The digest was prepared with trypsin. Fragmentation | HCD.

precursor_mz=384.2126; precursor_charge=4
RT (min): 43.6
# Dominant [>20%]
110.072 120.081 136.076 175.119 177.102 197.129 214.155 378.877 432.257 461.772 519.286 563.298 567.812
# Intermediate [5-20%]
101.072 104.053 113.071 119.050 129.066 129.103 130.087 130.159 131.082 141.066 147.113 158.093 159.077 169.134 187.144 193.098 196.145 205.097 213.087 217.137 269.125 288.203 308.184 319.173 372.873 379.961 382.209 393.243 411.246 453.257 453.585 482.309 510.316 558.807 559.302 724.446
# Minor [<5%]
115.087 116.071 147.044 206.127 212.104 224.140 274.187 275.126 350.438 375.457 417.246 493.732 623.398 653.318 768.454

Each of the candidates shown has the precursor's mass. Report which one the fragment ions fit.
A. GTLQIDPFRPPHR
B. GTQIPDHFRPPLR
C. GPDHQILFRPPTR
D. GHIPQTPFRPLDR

B = GTQIPDHFRPPLR. Matched b and y ions per candidate: 5 for A, 10 for B, 1 for C and 1 for D.

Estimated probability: 0.99
Marked peaks: 101.072 = immonium Q, 110.072 = immonium H, 120.081 = immonium F, 131.082 = a2, 141.066 = b2-H2O, 158.093 = y1-NH3, 159.077 = b2, 175.119 = y1, 213.087 = int. PD, 269.125 = b3-H2O, 288.203 = y2, 308.184 = y7(3+), 378.877 = y9(3+), 382.209 = b4-H2O, 393.243 = y6(2+), 453.257 = y7-NH3(2+), 461.772 = y7(2+), 482.309 = y4, 519.286 = y8(2+), 558.807 = y9-H2O(2+), 559.302 = y9-NH3(2+), 567.812 = y9(2+), 653.318 = int. PDHFR, 768.454 = y6-NH3